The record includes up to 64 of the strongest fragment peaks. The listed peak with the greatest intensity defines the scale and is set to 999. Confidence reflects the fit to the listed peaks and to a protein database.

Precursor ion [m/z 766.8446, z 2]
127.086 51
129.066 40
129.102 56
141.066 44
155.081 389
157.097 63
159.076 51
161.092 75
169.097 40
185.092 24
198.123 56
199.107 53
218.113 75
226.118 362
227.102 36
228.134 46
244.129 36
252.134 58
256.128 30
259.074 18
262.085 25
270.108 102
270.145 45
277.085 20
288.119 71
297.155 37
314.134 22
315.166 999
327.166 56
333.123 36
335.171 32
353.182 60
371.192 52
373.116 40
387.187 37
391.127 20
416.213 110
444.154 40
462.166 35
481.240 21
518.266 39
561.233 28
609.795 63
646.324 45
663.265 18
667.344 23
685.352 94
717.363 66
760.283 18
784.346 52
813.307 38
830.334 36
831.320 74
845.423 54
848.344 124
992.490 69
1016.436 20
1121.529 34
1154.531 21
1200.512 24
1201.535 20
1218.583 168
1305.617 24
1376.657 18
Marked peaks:
ion	m/z
y2	161.092
y3	218.113
y4	315.166
y5	416.213
y8	685.352
b2	159.076
b3	288.119
b4	387.187
b6	663.265
b8	848.344
b10	1016.436
y4-H2O	297.155
y8-H2O	667.344
b2-H2O	141.066
b3-H2O	270.108
b7-NH3	760.283
b8-CH4SO	784.346
b8-H2O	830.334
b8-NH3	831.320
b12-CH4SO	1154.531
b12-H2O	1200.512
PG-CO internal	127.086
GA internal	129.066
PG internal	155.081
AP internal	169.097
TP internal	199.107
PGA internal	226.118
PAT-H2O internal	252.134
TPG internal	256.128
EM[Oxidation]-H2O internal	259.074
M[Oxidation]N internal	262.085
PAT internal	270.145
EM[Oxidation] internal	277.085
TPGA internal	327.166
M[Oxidation]NA internal	333.123
PATT internal	371.192
EM[Oxidation]N-H2O internal	373.116
EM[Oxidation]N internal	391.127
EM[Oxidation]NA internal	462.166
Proposed peptides:
1) GTEVEM[Oxidation]NAPATTPGAA (almost certain, 99%)
Share of listed intensity explained: 75%; Bond coverage: 10 of 15; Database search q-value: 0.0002; From protein: Calcium-transporting ATPase (AXG93_4492s1310, A0A176W5D5); Organism: Marchantia polymorpha; Measured neutral mass: 1531.675 Da; Order not fixed by the main ion series: G1-T2, E5-M6, N7-A8, P9-A10

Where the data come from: Sample species: Marchantia polymorpha. The digest was prepared with trypsin. Tandem mass spectra were obtained on Orbitrap Exploris 480 by means of HCD fragmentation.